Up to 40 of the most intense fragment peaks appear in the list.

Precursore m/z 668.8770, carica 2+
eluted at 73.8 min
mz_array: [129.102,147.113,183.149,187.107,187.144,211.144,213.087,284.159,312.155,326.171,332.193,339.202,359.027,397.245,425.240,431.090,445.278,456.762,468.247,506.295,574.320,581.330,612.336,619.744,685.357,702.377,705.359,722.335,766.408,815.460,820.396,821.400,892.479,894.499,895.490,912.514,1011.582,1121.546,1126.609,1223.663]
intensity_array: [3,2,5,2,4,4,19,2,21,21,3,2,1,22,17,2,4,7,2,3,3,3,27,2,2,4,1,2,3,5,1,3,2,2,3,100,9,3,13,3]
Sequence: LPDVPLQELGQK
Confidence: 0.99
PTMs: none; Formula: C60H101N15O19; Calculated monoisotopic mass: 1335.7398 Da; Matched intensity: 92%; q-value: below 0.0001; Source protein: Mucin 5B, oligomeric mucus/gel-forming (MUC5B, A0A8W4FBP7); Species: Sus scrofa; Neutral mass: 1335.739 Da
Interpreted peaks: 129.102: y1-H2O, 147.113: y1, 183.149: a2, 211.144: b2, 213.087: int. PD, 312.155: int. PDV, 326.171: b3, 332.193: y3, 339.202: int. PLQ, 397.245: a4, 425.240: b4, 445.278: y4, 456.762: y8++, 468.247: int. PLQE, 506.295: y9++, 574.320: y5, 581.330: int. PLQEL, 612.336: y11++, 685.357: y6-NH3, 702.377: y6, 815.460: y7, 892.479: b8, 894.499: y8-H2O, 895.490: y8-NH3, 912.514: y8, 1011.582: y9, 1126.609: y10, 1223.663: y11

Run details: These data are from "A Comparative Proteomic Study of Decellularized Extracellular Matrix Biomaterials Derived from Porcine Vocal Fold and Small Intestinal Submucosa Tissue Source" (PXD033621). The sample derives from Sus scrofa. The sample: material: vocal fold; treatment: native (not decellularized). Enzyme: trypsin. MS used: Orbitrap Fusion.